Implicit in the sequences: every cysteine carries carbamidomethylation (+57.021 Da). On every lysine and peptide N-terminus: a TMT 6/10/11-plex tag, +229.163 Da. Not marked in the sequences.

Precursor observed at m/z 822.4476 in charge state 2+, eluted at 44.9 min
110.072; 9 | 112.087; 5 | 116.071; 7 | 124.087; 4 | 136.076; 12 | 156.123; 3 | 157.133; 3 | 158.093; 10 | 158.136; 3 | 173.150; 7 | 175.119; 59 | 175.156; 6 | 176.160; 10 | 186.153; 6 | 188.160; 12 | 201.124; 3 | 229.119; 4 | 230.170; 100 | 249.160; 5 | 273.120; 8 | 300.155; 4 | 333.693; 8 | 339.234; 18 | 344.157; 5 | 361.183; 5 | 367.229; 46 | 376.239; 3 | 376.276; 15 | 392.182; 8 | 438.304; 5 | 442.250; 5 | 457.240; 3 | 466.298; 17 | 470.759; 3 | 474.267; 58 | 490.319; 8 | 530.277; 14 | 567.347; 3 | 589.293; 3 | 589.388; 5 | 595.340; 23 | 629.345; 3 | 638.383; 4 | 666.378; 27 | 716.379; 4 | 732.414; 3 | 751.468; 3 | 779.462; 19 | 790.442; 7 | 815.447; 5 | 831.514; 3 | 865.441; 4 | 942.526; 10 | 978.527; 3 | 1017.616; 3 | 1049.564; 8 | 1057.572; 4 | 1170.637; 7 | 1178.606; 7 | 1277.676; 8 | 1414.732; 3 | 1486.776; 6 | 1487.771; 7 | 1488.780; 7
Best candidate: HVEAIYIDIADR (prob. 0.90)
Precursor error: -4.6 ppm | Bonds covered: 10 of 11 | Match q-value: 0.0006 | Protein: Phosphatidylinositol transfer protein alpha isoform (Pitpna, P53810) | Location: 136-147 | Species: Mus musculus | Precursor neutral mass: 1642.881 Da | Residues whose order the peaks leave open: A10-D11
Interpreted peaks:
mz,ion
230.170,tag ion
175.119,y1
474.267,y4
367.229,b1
666.378,b4
595.340,b3
779.462,b5
339.234,a1
466.298,b2
136.076,imm. Y
158.093,y1-NH3
942.526,b6
110.072,imm. H
1277.676,y11
1049.564,y9
273.120,y2-NH3
392.182,internal-YID
1170.637,b8
1178.606,y10
344.157,y3-NH3
438.304,a2
112.087,imm. R-NH3
361.183,y3
300.155,internal-VEA
865.441,y7
638.383,a4
229.119,internal-VE
201.124,internal-VE-CO
978.527,y8
751.468,a5
589.293,y5
567.347,a3
457.240,y4-NH3

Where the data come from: Sampled organism(s): Mus musculus. The sample: strain: C57BL/6 background; material: tibialis anterior muscle; health: mixed: healthy and Duchenne muscular dystrophy models; time: 16 weeks of age; multiplexed genotypes: wild type, mdx, mdx52 (3 mice each); fraction: IEF fraction 48. Digestion: trypsin. Instrument and fragmentation method: Q Exactive, HCD.